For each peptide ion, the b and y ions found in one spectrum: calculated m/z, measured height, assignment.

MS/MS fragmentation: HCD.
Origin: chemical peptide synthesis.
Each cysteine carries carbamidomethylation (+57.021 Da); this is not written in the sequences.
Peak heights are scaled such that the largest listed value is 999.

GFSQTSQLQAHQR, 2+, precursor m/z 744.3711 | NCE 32
(967.5068, 999) (y8)
(1068.5544, 959) (y9)
(639.3322, 619) (y5)
(752.4162, 589) (y6)
(511.2736, 579) (y4)
(440.2365, 410) (y3)
(880.4748, 400) (y7)
(205.0972, 370) (b2)
(642.3262, 350) (y11^2)
(303.1775, 310) (y2)
(175.1190, 210) (y1)
(1283.6451, 190) (y11)
(1196.6130, 150) (y10)
(292.1292, 130) (b3)
(534.7809, 130) (y9^2)
(521.2354, 80) (b5)
(598.8102, 80) (y10^2)
(1185.5647, 60) (b11)
(484.2570, 50) (y8^2)
(849.4101, 50) (b8)
(715.8604, 40) (y12^2)
(420.1878, 30) (b4)
(1313.6233, 30) (b12)
(608.2675, 20) (b6)
(1048.5059, 20) (b10)
(440.7410, 10) (y7^2)

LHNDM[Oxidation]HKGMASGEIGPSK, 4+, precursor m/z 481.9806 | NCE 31
(388.2191, 999) (y4)
(251.1503, 460) (b2)
(501.3031, 370) (y5)
(712.8059, 350) (b13^2)
(331.1976, 270) (y3)
(648.2846, 190) (b12^2)
(687.3672, 110) (y7)
(147.1128, 90) (y1)
(234.1448, 90) (y2)
(480.2201, 80) (b4)
(576.2579, 80) (b10^2)
(619.7739, 70) (b11^2)
(166.1024, 40) (y3^2)
(194.6132, 40) (y4^2)
(630.3457, 40) (y6)
(475.2191, 30) (b8^2)
(540.7393, 30) (b9^2)
(764.3145, 30) (b6)
(774.3992, 30) (y8)
(475.5397, 20) (b13^3)
(365.1932, 10) (b3)
(432.5255, 10) (b12^3)
(532.2415, 10) (b15^3)

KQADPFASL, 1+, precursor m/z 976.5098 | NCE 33
(443.2249, 999) (b4)
(534.2922, 619) (y5)
(758.3832, 320) (b7)
(687.3461, 230) (b6)
(328.1979, 180) (b3)
(845.4152, 150) (b8)
(257.1608, 90) (b2)
(219.1339, 60) (y2)
(649.3192, 60) (y6)
(290.1711, 50) (y3)
(437.2395, 40) (y4)
(540.2776, 40) (b5)

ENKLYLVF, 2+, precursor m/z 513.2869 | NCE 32
(166.0863, 999) (y1)
(761.4192, 260) (b6)
(265.1547, 180) (y2)
(648.3351, 170) (b5)
(485.2718, 70) (b4)
(860.4876, 40) (b7)
(372.1878, 30) (b3)

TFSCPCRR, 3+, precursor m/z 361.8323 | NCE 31
(418.1867, 999) (y6^2)
(491.7209, 450) (y7^2)
(175.1190, 210) (y1)
(294.6554, 180) (y4^2)
(374.6707, 130) (y5^2)
(588.3035, 80) (y4)
(249.1234, 20) (b2)

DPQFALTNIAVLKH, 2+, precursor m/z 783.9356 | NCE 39
(156.0768, 999) (y1)
(341.1456, 490) (b3)
(284.1717, 210) (y2)
(397.2558, 200) (y3)
(213.0870, 190) (b2)
(559.2511, 170) (b5)
(488.2140, 160) (b4)
(567.3613, 100) (y5)
(496.3242, 70) (y4)
(672.3351, 50) (b6)
(895.5359, 50) (y8)
(1079.6571, 50) (y10)
(680.4454, 30) (y6)
(794.4883, 30) (y7)
(1008.6201, 30) (y9)
(1226.7256, 30) (y11)
(773.3828, 20) (b7)
(887.4258, 10) (b8)
(1000.5098, 10) (b9)

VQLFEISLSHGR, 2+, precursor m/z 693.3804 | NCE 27
(228.1343, 999) (b2)
(1158.6266, 979) (y10)
(1045.5425, 869) (y9)
(656.3475, 559) (y6)
(898.4741, 539) (y8)
(579.8170, 529) (y10^2)
(769.4315, 509) (y7)
(341.2183, 430) (b3)
(456.2314, 270) (y4)
(643.8462, 180) (y11^2)
(569.3154, 160) (y5)
(369.1993, 100) (y3)
(617.3293, 100) (b5)
(232.1404, 90) (y2)
(488.2867, 90) (b4)
(523.2749, 90) (y9^2)

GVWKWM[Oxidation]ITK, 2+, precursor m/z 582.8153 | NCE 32
(694.3593, 999) (y5)
(504.7704, 839) (y7^2)
(822.4542, 569) (y6)
(248.1605, 480) (y2)
(147.1128, 380) (y1)
(1008.5335, 360) (y7)
(157.0972, 270) (b2)
(508.2799, 200) (y4)
(361.2445, 170) (y3)
(343.1765, 140) (b3)
(804.3862, 140) (b6)
(411.7307, 120) (y6^2)
(657.3508, 90) (b5)
(917.4702, 80) (b7)
(509.7626, 60) (b8^2)
(554.3046, 60) (y8^2)
(402.6967, 50) (b6^2)
(471.2714, 40) (b4)
(1018.5179, 40) (b8)

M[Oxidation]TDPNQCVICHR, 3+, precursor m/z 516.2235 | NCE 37
(585.2926, 999) (y4)
(472.2085, 749) (y3)
(684.3610, 519) (y5)
(844.3917, 480) (y6)
(175.1190, 380) (y1)
(249.0903, 230) (b2)
(592.2766, 200) (y9^2)
(972.4502, 200) (y7)
(312.1779, 180) (y2)
(364.1173, 170) (b3)
(1086.4932, 110) (y8)
(543.7502, 90) (y8^2)
(575.2130, 40) (b5)
(703.2715, 30) (b6)
(342.6841, 20) (y5^2)